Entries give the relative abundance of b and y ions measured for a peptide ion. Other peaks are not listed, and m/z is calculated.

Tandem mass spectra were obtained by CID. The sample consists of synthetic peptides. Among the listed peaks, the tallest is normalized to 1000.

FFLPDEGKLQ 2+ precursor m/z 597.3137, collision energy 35
295.144 (390) "b2", 393.703 (110) "y7 2+", 408.228 (220) "b3", 445.277 (30) "y4", 450.245 (200) "y8 2+",
524.279 (20) "b9 2+", 574.320 (50) "y5", 689.346 (20) "y6", 749.350 (20) "b6", 786.399 (1000) "y7",
899.483 (160) "y8", 934.467 (20) "b8", 1047.551 (40) "b9"

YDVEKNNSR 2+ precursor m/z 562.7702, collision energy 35
262.151 (30) "y2", 279.098 (210) "b2", 309.670 (140) "y5 2+", 376.194 (50) "y3", 378.166 (120) "b3",
423.725 (1000) "y7 2+", 481.239 (330) "y8 2+", 490.237 (540) "y4", 507.209 (120) "b4", 618.332 (470) "y5",
635.304 (50) "b5", 747.374 (420) "y6", 749.346 (30) "b6", 846.443 (160) "y7", 950.421 (20) "b8",
961.470 (10) "y8"

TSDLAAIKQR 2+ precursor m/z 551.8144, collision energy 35
175.119 (80) "y1", 189.087 (40) "b2", 303.178 (220) "y2", 304.114 (80) "b3", 308.200 (30) "y5 2+",
343.719 (150) "y6 2+", 400.729 (210) "b8 2+", 417.198 (70) "b4", 431.272 (480) "y3", 457.775 (10) "y8 2+",
488.235 (140) "b5", 544.357 (470) "y4", 559.272 (70) "b6", 615.394 (890) "y5", 672.356 (70) "b7",
686.431 (1000) "y6", 799.515 (160) "y7", 800.451 (80) "b8", 928.510 (80) "b9"

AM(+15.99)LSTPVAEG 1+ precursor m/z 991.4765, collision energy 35
332.164 (30) "b3", 419.196 (10) "b4", 472.240 (1000) "y5", 520.244 (40) "b5", 573.288 (190) "y6",
660.320 (40) "y7", 716.365 (160) "b7", 773.404 (90) "y8", 787.402 (170) "b8", 916.444 (420) "b9"

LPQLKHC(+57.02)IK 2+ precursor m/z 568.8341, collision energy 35
211.144 (42) "b2", 260.197 (52) "y2", 279.147 (10) "y4 2+", 290.694 (42) "b5 2+", 339.203 (135) "b3",
343.194 (73) "y5 2+", 359.224 (31) "b6 2+", 420.228 (125) "y3", 439.239 (167) "b7 2+", 452.287 (177) "b4",
463.766 (198) "y7 2+", 495.781 (396) "b8 2+", 512.292 (1000) "y8 2+", 557.286 (542) "y4", 580.382 (208) "b5",
685.381 (198) "y5", 717.441 (31) "b6", 798.465 (229) "y6", 877.471 (115) "b7", 926.524 (156) "y7",
990.555 (281) "b8", 1023.577 (31) "y8"